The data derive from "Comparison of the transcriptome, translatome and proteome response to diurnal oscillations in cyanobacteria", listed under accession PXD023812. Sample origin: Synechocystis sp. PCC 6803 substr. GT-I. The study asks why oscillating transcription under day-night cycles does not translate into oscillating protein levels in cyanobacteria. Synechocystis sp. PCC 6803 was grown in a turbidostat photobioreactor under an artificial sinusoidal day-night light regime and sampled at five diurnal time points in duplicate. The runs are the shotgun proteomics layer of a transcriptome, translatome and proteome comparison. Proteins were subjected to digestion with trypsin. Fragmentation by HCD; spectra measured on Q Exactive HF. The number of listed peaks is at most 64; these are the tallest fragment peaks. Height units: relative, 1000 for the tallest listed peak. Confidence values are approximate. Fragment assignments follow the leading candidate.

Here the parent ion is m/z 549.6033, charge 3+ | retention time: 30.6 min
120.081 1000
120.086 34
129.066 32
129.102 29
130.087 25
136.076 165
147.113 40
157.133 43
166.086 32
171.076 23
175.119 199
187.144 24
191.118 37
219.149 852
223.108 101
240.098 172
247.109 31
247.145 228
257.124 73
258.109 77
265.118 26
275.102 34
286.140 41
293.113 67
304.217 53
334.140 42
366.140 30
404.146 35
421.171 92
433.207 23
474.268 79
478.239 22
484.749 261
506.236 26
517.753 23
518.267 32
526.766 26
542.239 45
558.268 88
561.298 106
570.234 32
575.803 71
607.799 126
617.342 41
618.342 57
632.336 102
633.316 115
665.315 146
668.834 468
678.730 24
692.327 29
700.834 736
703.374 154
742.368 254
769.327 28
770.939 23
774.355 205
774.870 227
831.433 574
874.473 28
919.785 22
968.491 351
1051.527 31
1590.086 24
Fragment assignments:
y1 +R	175.119
y4 +GLE	474.268
y5 +S	561.298
y6 +A	632.336
y7 +A	703.374
y9 +GA	831.433
y10 +H	968.491
y10++	484.749
y11++ +M[Oxidation]	558.268
y12++ +V	607.799
y13++ +D	665.315
y14++ +A	700.834
b2 +VF	247.145
b4 +AD	433.207
y11-CH4SO	1051.527
y12-CH4SO++	575.803
y13-CH4SO++	633.316
y14-CH4SO++	668.834
a2	219.149
int GA	129.066
int VM[Oxidation]	247.109
int ADV	286.140
int FAD	334.140
immonium F	120.081
First choice: VFADVM[Oxidation]HGAAASGLER (confidence 0.99)
PTMs: oxidation on M6 | Bonds covered: 11 of 15 | Protein: Slr1334 protein (slr1334, P74027) | Residues: 187-202 | Species: Synechocystis sp. | Neutral mass: 1645.788 Da | Stretches of unproven order: V1-F2, G8-A9, G13-E15